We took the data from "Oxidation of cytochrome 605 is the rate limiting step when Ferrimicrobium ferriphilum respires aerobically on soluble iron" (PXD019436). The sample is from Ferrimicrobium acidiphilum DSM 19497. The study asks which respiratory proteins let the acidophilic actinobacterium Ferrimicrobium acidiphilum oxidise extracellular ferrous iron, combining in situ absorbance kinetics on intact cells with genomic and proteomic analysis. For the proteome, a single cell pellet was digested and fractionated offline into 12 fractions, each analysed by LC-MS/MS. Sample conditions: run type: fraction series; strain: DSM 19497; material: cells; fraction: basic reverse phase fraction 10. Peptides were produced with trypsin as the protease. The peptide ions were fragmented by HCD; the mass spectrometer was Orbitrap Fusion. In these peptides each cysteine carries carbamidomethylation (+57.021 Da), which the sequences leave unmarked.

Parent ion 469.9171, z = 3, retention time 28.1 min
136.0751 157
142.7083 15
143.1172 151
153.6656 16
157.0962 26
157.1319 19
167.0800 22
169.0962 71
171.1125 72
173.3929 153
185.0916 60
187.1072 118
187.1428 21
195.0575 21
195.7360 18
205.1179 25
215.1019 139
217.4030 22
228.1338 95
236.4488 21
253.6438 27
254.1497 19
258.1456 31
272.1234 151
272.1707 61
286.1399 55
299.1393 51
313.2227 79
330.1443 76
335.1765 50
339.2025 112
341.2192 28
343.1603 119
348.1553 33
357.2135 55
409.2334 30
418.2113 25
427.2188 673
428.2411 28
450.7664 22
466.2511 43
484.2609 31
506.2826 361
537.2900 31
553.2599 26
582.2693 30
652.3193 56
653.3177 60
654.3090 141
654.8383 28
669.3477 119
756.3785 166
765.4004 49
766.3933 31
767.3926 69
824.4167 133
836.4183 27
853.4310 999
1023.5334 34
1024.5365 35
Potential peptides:
  VDGLGIPSYPHPR | 0.99
Modified residues: none
Calculated mass: 1406.7306 Da
Explained intensity: 74%
Cleavages seen: 10 of 12
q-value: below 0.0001
Source protein: Pyruvate dehydrogenase E1 component (aceE, A0A0D8FY29)
Location: 223-235
Protein's organism: Ferrimicrobium acidiphilum
Peptide ends: one end was not made by the enzyme
Stretches of unproven order: G5-I6, P12-R13
Matched peaks: 272.1707 y2, 409.2334 y3, 205.1179 y3++, 506.2826 y4, 253.6438 y4++, 669.3477 y5, 335.1765 y5++, 756.3785 y6, 853.4310 y7, 427.2188 y7++, 1023.5334 y9, 654.8383 y12++, 215.1019 b2, 272.1234 b3, 652.3193 y5-NH3, 418.2113 y7-H2O++, 187.1072 a2, 143.1172 internal GL-CO, 157.0962 internal PS-CO, 167.0800 internal PS-H2O, 171.1125 internal GL, 185.0916 internal PS, 228.1338 internal GLG, 286.1399 internal DGL, 330.1443 internal PSY-H2O, 341.2192 internal GLGI, 343.1603 internal DGLG, 348.1553 internal PSY, 582.2693 internal PSYPH, 136.0751 Y immonium, 1024.5365 y9 M+1